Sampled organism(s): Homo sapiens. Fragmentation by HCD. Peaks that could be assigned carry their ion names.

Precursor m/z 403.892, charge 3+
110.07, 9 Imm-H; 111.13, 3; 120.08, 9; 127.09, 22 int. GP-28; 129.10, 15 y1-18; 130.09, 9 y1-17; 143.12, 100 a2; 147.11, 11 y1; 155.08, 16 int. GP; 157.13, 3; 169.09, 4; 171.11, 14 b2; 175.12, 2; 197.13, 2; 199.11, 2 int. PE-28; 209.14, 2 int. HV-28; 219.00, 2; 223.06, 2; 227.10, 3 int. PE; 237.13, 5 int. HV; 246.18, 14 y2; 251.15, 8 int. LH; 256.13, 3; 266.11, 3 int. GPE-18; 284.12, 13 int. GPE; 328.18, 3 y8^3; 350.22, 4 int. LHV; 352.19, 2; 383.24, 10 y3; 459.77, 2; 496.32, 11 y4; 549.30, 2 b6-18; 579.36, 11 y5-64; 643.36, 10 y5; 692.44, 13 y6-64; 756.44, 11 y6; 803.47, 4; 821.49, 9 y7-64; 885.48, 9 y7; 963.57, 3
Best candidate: GIGPELM[Oxidation]LHVK [0.99]
Molecular formula: C54H92N14O15S
Cleavages seen: 9 of 10
Species: Homo sapiens
Measured neutral mass: 1208.654 Da